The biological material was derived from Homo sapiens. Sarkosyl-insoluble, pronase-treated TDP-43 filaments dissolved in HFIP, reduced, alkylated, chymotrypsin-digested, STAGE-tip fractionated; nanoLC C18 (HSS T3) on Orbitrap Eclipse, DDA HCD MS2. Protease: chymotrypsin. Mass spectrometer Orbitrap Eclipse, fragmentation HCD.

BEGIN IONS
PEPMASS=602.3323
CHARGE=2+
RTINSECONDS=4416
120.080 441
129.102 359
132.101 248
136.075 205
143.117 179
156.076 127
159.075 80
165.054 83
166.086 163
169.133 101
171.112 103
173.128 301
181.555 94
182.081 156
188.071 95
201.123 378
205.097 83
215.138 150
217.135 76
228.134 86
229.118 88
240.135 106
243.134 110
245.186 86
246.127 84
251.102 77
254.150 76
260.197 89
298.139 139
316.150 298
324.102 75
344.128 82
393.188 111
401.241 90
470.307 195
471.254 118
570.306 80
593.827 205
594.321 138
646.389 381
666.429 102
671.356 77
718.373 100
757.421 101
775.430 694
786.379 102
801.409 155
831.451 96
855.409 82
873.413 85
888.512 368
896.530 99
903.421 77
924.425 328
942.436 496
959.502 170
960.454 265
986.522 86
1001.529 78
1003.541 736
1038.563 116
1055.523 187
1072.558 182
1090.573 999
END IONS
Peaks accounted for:
1090.573,y10
1003.541,y9
775.430,y7
646.389,y6
201.123,b2
888.512,y8
173.128,a2
316.150,b3
132.101,y1
593.827,precursor-NH3²⁺
1055.523,b10-NH3
1072.558,b10
801.409,b7
215.138,internal IE-CO
298.139,b3-H2O
243.134,internal IE
757.421,y7-H2O
229.118,internal DI
986.522,y9-NH3
159.075,internal SA
1001.529,b9
Leading candidate: ISDIESRISAL, 0.65; alternatively SLDLEGLRSTL, 0.30
Different peptides fit this precursor.
Observed mass: 1202.650 Da